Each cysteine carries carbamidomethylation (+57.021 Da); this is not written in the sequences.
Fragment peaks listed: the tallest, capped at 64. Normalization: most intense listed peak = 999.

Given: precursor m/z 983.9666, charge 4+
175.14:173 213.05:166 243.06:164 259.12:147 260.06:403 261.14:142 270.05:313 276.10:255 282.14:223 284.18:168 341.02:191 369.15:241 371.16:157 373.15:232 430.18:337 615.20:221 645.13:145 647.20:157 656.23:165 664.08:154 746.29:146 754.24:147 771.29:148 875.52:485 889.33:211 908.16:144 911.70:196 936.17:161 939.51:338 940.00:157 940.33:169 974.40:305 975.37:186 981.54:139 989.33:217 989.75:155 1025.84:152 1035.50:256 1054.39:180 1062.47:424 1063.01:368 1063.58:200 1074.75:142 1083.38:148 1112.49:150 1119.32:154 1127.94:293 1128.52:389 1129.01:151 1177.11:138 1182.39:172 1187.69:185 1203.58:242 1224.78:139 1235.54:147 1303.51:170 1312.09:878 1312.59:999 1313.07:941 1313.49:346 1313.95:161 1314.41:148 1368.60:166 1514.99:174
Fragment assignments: 175.14 -> y1 | 260.06 -> b2 | 270.05 -> y4++ or y2-H2O | 373.15 -> b3 | 656.23 -> b6 | 754.24 -> y6 | 875.52 -> y24+++ | 939.51 -> y17++ | 974.40 -> y8 | 975.37 -> y8 isotope | 989.33 -> y18++ | 1035.50 -> b9 | 1062.47 -> y19++ | 1128.52 -> y20++ | 1182.39 -> b10 | 1187.69 -> y32+++ | 1203.58 -> y10 | 1235.54 -> y22++ | 1312.59 -> y24++
Top hit: VCLPDASYEFQPGDVMFVTGFGALKNDGYSQNHLR
Certainty: near certain
Elemental formula: C175H258N46O54S2
Intensity explained: 37%
Protein: Transmembrane protease serine 11E (TMPRSS11E, Q9UL52)
Protein positions: 296-330
Protein's organism: Homo sapiens
Precursor neutral mass: 3931.837 Da

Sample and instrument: Taxonomy: Homo sapiens. Pilot clinical proteomics study testing whether proteins measured in residual ThinPrep cervical cytology samples (notably MCM3 and EVPL) can discriminate women with no lesion (NILM), ASC-US and low-grade lesion or worse (≥LSIL). These runs are the label-free DDA shotgun analyses of individual patient ThinPrep samples, measured in monthly batches on two Orbitrap instruments; targeted PRM was used for quantification. Sample conditions: material: cervical cytology cells (ThinPrep liquid-based sample); method: Orbitrap Fusion Lumos, DDA. The proteins had been digested by trypsin. Fragments were measured at unit resolution, so match them within 0.5 m/z.